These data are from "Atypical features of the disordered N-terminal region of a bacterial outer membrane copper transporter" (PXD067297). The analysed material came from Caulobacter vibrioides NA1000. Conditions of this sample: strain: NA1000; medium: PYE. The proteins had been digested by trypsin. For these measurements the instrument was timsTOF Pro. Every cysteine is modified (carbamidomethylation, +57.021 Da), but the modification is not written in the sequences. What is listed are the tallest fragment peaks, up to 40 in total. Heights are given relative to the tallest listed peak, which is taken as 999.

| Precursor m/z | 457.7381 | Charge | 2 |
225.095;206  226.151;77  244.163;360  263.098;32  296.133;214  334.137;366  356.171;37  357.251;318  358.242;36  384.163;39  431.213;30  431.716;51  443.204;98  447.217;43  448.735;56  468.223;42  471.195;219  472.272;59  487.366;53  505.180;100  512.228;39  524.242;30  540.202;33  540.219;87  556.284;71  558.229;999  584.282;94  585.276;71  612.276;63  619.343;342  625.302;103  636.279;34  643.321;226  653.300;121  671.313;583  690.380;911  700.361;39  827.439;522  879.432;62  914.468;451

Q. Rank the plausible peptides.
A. SHAFDLPK, almost certain, 99%

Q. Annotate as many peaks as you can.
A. 558.229 = b5 | 690.380 = y6 | 671.313 = b6 | 827.439 = y7 | 914.468 = prec | 334.137 = int AFD | 244.163 = y2 | 619.343 = y5 | 357.251 = y3 | 643.321 = a6 | 471.195 = int HAFD | 296.133 = b3 | 225.095 = b2 | 653.300 = b6-H2O | 443.204 = b4 | 540.219 = b5-H2O | 472.272 = y4 | 448.735 = prec-H2O^2+ | 356.171 = int HAF

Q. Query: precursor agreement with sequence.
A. The calculated m/z equals 457.7402; accordingly, the error equals -4.5 ppm.

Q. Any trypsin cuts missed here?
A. No site was missed.